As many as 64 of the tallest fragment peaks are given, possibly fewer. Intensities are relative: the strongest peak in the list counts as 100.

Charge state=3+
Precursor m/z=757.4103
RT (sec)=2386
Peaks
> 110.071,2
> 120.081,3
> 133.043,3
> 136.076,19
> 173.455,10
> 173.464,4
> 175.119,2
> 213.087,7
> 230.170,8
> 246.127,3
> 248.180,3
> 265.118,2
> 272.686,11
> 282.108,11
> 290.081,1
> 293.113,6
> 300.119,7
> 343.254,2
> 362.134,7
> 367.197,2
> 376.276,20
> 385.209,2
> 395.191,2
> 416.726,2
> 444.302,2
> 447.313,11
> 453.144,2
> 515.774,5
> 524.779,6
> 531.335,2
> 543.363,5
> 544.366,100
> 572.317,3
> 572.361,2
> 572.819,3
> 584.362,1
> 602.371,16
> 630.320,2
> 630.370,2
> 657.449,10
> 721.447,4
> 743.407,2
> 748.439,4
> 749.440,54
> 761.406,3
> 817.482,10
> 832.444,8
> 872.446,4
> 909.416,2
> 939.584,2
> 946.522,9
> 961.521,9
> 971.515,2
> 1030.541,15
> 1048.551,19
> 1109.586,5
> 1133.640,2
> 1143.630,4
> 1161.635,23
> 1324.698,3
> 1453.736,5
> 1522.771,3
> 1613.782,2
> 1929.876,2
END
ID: (tmt)-LTSAFPDSLYEC(cam)LPAK(tmt) 0.99
Calculated monoisotopic mass: 2269.2070 Da
Precursor error: +0.9 ppm
Explained intensity: 81%
Backbone bonds with an ion: 14 of 15
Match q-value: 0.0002
Protein's organism: Homo sapiens
Peak labels: 376.28 y1, 447.31 y2, 544.37 y3, 272.69 y3(2+), 657.45 y4, 817.48 y5, 946.52 y6, 1109.59 y7, 343.25 b1, 444.30 b2, 531.34 b3, 602.37 b4, 749.44 b5, 961.52 b7, 1048.55 b8, 1161.64 b9, 1324.70 b10, 1453.74 b11, 1613.78 b12, 584.36 b4-H2O, 1030.54 b8-H2O, 1143.63 b9-H2O, 721.45 a5, 1133.64 a9, 213.09 int(PD), 265.12 int(YE-CO), 282.11 int(PDS-H2O), 290.08 int(EC(cam)), 293.11 int(YE), 300.12 int(PDS), 453.14 int(YEC(cam)), 120.08 immonium F, 133.04 immonium C(cam), 136.08 immonium Y, 230.17 whole tag

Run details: Sample from Homo sapiens. Conditions of this sample: material: sperm from semen; clinical group: normal. Proteins were digested with trypsin. Fragmentation was carried out by HCD, with Orbitrap Fusion as the instrument.